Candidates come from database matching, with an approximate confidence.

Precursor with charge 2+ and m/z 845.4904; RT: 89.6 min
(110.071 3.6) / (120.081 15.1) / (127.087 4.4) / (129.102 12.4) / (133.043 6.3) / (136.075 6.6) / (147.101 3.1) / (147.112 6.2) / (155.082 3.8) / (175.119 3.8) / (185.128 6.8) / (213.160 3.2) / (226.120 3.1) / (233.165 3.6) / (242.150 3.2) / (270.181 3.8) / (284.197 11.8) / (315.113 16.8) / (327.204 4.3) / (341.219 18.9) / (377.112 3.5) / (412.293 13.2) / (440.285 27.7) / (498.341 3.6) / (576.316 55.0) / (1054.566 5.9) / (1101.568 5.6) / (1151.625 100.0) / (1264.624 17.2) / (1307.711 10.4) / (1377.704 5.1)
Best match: LAVVGVPPLGC(+57.02)EPLIR, probability 0.99
PTMs: carbamidomethylation on C11; Monoisotopic mass: 1688.9647 Da; Precursor error: +0.9 ppm; Intensity explained: 65%; Protein match: Uncharacterized protein (LOC101244636, A0A3Q7F5B6); Position in protein: 224-239; Taxon: Solanum lycopersicum; Stretches of unproven order: L1-A2, P8-E12, P13-I15
Peak assignments: 133.043 -> imm. C(cam) | 175.119 -> y1 | 185.128 -> b2 | 270.181 -> internal AVV | 284.197 -> b3 | 327.204 -> internal AVVG | 412.293 -> a5 | 440.285 -> b5 | 498.341 -> y4 | 576.316 -> y10++ | 1054.566 -> y9 | 1151.625 -> y10 | 1307.711 -> y12
Further peaks fit a co-eluting peptide: GPC(+57.02)IYEIC(+57.02)YLYLK, charge 2, m/z 846.41; its peaks: 147.112 -> y1 | 155.082 -> b2 | 315.113 -> b3 | 1101.568 -> y8 | 1264.624 -> y9 | 1377.704 -> y10

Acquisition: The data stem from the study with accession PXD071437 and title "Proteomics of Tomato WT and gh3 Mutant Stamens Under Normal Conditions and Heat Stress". This one is from Solanum lycopersicum. The sample: strain: Micro-Tom; material: stamens from 10 mm floral buds. The protease here was trypsin. Instrument for these spectra: Q Exactive.